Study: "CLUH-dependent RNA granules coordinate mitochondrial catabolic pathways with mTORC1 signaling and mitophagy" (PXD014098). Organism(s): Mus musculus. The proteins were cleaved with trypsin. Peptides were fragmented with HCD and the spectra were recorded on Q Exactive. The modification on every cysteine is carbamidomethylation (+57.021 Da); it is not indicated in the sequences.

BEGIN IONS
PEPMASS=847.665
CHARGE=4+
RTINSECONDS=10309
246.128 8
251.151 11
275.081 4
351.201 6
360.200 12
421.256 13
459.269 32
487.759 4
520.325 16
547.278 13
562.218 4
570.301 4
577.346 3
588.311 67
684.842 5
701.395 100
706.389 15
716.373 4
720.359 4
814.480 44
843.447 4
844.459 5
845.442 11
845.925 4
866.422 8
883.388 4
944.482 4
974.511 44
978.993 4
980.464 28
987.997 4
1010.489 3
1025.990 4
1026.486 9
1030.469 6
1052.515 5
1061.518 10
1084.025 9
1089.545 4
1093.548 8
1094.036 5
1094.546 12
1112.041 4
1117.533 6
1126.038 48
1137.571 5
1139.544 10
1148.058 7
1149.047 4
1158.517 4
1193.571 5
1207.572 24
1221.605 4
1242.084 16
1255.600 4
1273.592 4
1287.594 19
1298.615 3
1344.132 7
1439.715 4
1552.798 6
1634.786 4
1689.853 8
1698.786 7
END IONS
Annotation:
| m/z | ion |
|---|---|
| 251.151 | b2 |
| 275.081 | CN internal |
| 351.201 | y6^2 |
| 360.200 | y3 |
| 421.256 | b4 |
| 459.269 | y4 |
| 487.759 | y8^2 |
| 520.325 | b5 |
| 547.278 | b10^2 |
| 562.218 | PTSM[Oxidation]E internal |
| 570.301 | y5-H2O |
| 577.346 | b6 |
| 588.311 | y5 |
| 684.842 | b12^2 |
| 701.395 | y6 |
| 706.389 | b7 |
| 720.359 | b13^2 |
| 814.480 | y7 |
| 866.422 | b8 |
| 944.482 | b17^2 |
| 974.511 | y8 |
| 978.993 | b18-H2O^2 |
| 980.464 | b9 |
| 987.997 | b18^2 |
| 1010.489 | y17^2 |
| 1052.515 | b19-H2O^2 |
| 1061.518 | b19^2 |
| 1084.025 | y18^2 |
| 1093.548 | b10 |
| 1117.533 | b20-NH3^2 |
| 1126.038 | b20^2 |
| 1137.571 | y9 |
| 1139.544 | y19-NH3^2 |
| 1148.058 | y19^2 |
| 1207.572 | b21^2 |
| 1221.605 | b11 |
| 1287.594 | b22^2 |
| 1344.132 | b23^2 |
| 1439.715 | b13 |
| 1552.798 | b14 |
| 1634.786 | y14-CH4SO |
| 1689.853 | b15 |
| 1698.786 | y14 |
First choice: HLGIVGECNIQFALHPTSM[Oxidation]EYCIIEVNAR
Match probability: 0.99
Close rivals: -
PTMs: oxidation on M19 | Matched intensity: 84% | Cleavages seen: 23 of 28 | Protein: Carbamoyl-phosphate synthase [ammonia], mitochondrial (Cps1, Q8C196) | Residues: 690-718 | Precursor neutral mass: 3386.631 Da